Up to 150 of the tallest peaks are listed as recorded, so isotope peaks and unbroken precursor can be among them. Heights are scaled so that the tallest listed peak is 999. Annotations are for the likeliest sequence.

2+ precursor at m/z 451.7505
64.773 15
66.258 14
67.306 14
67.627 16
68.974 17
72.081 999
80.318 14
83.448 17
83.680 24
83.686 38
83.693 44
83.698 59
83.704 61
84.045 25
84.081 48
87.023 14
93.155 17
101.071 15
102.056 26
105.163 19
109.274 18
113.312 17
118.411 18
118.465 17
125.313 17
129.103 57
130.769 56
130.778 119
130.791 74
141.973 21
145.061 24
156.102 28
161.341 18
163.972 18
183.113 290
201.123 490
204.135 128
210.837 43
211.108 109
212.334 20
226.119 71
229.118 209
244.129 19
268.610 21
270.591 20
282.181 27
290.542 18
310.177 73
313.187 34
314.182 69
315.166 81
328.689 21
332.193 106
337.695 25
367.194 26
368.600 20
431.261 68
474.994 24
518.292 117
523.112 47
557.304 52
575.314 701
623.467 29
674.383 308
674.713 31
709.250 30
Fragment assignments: immonium V (72.081), immonium E-18 (84.045), immonium K-17 (84.081), immonium Q (101.071), a1 (102.056), y1-18 (129.103), internal GS (145.061), a2 (201.123), y2 (204.135), b2-18 (211.108), internal VGS-18 (226.119), b2 (229.118), internal VGS (244.129), b3-18 (310.177), y3-18 (314.182), y3-17 (315.166), y7-18^2+ (328.689), y3 (332.193), y7^2+ (337.695), b4-18 (367.194), y4 (431.261), y5 (518.292), y6-18 (557.304), y6 (575.314), y7 (674.383)
Call: EVVGSVQGK - 99%
Elemental formula: C38H67N11O14
Explained intensity: 73%
Species: Homo sapiens

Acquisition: Species: Homo sapiens. Conditions of this sample: material: leukemic blasts; clinical group: acute myeloid leukemia; extract: MHC class I peptides. Keep in mind that nobody digested this sample with a protease before measuring it. Note that the instrument was Q Exactive HF.